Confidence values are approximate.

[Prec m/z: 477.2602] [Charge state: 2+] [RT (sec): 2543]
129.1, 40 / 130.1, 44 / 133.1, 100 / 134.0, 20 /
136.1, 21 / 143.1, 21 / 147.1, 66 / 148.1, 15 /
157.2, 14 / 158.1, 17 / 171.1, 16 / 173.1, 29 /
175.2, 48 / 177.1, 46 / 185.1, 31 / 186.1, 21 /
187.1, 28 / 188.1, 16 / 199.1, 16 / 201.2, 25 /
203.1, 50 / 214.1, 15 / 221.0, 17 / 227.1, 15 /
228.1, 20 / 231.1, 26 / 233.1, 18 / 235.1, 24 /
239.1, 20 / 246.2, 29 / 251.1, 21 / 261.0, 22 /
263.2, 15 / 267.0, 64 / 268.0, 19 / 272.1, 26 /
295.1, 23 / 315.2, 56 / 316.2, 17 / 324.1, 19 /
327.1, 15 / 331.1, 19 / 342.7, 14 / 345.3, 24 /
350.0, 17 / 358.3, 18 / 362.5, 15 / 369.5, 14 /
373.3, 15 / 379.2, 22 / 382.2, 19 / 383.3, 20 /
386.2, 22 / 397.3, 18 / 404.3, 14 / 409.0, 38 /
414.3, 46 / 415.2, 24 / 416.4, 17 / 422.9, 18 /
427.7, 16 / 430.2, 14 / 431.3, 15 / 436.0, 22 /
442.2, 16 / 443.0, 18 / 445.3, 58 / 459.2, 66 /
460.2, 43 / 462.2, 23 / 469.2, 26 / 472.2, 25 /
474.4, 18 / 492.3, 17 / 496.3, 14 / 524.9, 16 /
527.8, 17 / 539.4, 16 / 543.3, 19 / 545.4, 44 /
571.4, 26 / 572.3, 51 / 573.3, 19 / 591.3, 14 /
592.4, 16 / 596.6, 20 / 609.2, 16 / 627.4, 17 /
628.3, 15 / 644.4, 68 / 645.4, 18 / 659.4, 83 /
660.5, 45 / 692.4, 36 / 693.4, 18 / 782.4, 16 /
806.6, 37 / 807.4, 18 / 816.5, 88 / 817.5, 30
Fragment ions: y1+ +K (147.1), y2+ +V (246.2), y3+ +V (345.3), y4+ +N (459.2), y5+ +L (572.3), y6+ +S (659.4), y7+ +F (806.6), b2+ +M(ox)F (295.1), b3+ +S (382.2), y1-H2O+ (129.1), a2+ (267.0), y5+ M+1 (573.3), y6+ M+1 (660.5)
ID: M(ox)FSLNVVK
Assignment confidence: secure
Formula: C43H72N10O12S | Precursor mass error: +0.7 ppm | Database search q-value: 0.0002 | Stretches of unproven order: none

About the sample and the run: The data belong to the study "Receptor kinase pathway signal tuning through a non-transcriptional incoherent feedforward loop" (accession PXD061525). Taxon: Arabidopsis thaliana. The sample: treatment: CLE45 peptide; material: roots; dose: 20 nM; time: 3 h treatment; extract: anti-GFP immunoprecipitate, gel lane 15-250 kDa. The protease used was trypsin. Source instrument: Orbitrap Fusion. Fragment m/z values are accurate only to about 0.5.